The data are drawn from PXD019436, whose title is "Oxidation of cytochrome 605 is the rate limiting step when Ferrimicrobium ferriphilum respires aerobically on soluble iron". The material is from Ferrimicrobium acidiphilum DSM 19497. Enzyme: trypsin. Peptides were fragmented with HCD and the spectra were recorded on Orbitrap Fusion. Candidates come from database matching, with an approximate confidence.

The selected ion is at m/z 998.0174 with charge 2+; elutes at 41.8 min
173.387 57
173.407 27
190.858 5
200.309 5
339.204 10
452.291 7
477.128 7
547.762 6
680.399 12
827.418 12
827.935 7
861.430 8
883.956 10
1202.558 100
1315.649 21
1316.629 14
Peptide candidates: {"LDLPLQLPEDSEEDIIR": 0.90}
Mods: none
Calculated mass: 1994.0208 Da
Precursor error: -0.3 ppm
Intensity explained: 56%
Backbone bonds with an ion: 5 of 16
Observed mass: 1994.020 Da
Cleavage: one end was not made by the enzyme
Order not fixed by the main ion series: L1-D2, P4-Q6, P8-D10, S11-R17
Identified fragments:
- y10, 1202.558
- y11, 1315.649
- b6, 680.399
- y14 2+, 827.418
- PLQ internal, 339.204
- y15 2+, 883.956
- y7, 861.430